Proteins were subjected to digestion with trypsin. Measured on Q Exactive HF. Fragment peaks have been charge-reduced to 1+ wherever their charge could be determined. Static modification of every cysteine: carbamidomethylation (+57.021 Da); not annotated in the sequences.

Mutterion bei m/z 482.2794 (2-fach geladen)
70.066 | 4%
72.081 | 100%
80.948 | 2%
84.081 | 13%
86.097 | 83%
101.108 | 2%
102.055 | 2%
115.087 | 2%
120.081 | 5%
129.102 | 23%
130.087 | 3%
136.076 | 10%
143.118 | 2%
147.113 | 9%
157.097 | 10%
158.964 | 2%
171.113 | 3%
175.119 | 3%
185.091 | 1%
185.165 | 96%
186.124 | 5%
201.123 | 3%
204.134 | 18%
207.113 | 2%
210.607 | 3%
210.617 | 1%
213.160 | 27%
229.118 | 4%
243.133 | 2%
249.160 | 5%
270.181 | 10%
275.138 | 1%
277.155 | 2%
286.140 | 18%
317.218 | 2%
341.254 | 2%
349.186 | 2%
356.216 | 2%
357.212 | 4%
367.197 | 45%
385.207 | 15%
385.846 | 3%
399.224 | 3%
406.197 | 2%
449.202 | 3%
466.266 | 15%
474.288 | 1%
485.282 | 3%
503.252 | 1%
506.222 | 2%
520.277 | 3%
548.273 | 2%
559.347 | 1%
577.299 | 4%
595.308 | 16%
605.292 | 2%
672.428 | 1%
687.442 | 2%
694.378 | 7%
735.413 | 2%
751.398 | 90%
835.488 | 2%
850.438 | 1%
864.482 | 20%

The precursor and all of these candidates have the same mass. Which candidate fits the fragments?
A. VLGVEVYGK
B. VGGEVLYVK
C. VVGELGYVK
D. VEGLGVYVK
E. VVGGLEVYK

Choose A, VLGVEVYGK.

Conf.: confident
Annotation: 72.081 = Imm-V | 84.081 = Imm-K-17 | 86.097 = Imm-L/I | 101.108 = Imm-K | 102.055 = Imm-E | 129.102 = y(1)-18 | 130.087 = y(1)-17 | 136.076 = Imm-Y | 143.118 = internal-LG-28 | 147.113 = y(1) | 157.097 = internal-GV | 171.113 = internal-LG | 185.165 = a(2) | 186.124 = y(2)-18 | 201.123 = internal-VE-28 | 204.134 = y(2) | 213.160 = b(2) | 229.118 = internal-VE | 270.181 = b(3) | 286.140 = internal-GVE | 349.186 = y(3)-18 | 367.197 = y(3) | 385.207 = internal-GVEV | 399.224 = internal-LGVE | 449.202 = internal-EVYG | 466.266 = y(4) | 577.299 = y(5)-18 | 595.308 = y(5) | 694.378 = y(6) | 751.398 = y(7) | 864.482 = y(8)